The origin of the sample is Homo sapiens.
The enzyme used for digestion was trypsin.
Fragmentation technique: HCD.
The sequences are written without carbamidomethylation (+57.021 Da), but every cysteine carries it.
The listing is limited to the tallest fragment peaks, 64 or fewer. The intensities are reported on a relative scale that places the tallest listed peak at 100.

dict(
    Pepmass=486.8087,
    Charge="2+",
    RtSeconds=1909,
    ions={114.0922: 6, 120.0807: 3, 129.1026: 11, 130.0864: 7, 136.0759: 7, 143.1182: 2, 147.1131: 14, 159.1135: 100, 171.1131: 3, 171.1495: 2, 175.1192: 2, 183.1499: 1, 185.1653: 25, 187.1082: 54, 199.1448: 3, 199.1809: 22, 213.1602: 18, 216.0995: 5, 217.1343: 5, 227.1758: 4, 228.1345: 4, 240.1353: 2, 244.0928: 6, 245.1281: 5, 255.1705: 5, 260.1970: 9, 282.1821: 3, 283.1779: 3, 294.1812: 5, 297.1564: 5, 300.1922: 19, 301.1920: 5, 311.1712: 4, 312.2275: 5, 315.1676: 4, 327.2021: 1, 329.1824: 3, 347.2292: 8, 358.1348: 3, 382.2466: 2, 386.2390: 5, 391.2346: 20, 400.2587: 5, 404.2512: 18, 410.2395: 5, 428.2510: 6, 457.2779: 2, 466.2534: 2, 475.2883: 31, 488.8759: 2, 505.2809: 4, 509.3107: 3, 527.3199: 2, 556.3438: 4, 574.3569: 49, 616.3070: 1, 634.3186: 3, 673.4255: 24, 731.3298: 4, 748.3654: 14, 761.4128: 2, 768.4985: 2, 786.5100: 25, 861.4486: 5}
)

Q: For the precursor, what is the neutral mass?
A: Applying (m/z − 1.00728) × 2 yields 971.603 Da.

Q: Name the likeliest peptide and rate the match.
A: SVLVVAGSLK (99%)

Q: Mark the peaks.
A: y1-H2O at 129.1026, y1-NH3 at 130.0864, int(VA-CO) at 143.1182, y1 at 147.1131, a2 at 159.1135, int(VA) at 171.1131, int(VV-CO) at 171.1495, int(VL-CO) at 185.1653, b2 at 187.1082, int(VV) at 199.1448, int(VL) at 213.1602, int(AGS) at 216.0995, int(VAG) at 228.1345, y2 at 260.1970, b3-H2O at 282.1821, b3 at 300.1922, int(VLV) at 312.2275, int(VAGS) at 315.1676, int(VVAG) at 327.2021, int(AGSL) at 329.1824, y3 at 347.2292, y4-H2O at 386.2390, y4 at 404.2512, y5-H2O at 457.2779, y5 at 475.2883, y6-H2O at 556.3438, y6 at 574.3569, y7 at 673.4255, y8-H2O at 768.4985, y8 at 786.5100